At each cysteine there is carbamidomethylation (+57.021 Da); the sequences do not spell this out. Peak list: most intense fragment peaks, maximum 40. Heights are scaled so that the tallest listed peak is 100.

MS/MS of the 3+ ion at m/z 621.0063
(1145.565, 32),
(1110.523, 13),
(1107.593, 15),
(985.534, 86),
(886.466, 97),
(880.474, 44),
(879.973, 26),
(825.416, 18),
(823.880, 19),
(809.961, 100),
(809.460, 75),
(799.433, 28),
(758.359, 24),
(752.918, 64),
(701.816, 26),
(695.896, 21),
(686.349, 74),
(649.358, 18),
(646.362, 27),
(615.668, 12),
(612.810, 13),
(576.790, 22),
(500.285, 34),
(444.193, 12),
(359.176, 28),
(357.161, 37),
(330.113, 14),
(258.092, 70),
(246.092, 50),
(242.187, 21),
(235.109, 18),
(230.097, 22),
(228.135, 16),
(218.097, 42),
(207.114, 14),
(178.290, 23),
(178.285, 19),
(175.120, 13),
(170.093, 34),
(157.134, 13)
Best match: not identified
Observed mass: 1859.997 Da

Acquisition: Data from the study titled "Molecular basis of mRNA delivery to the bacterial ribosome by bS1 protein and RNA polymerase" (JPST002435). Sample from Escherichia coli. The sample: fraction: peptide SEC fraction 10. Proteolysis: trypsin. MS instrument: Orbitrap Fusion Lumos | fragmentation: HCD.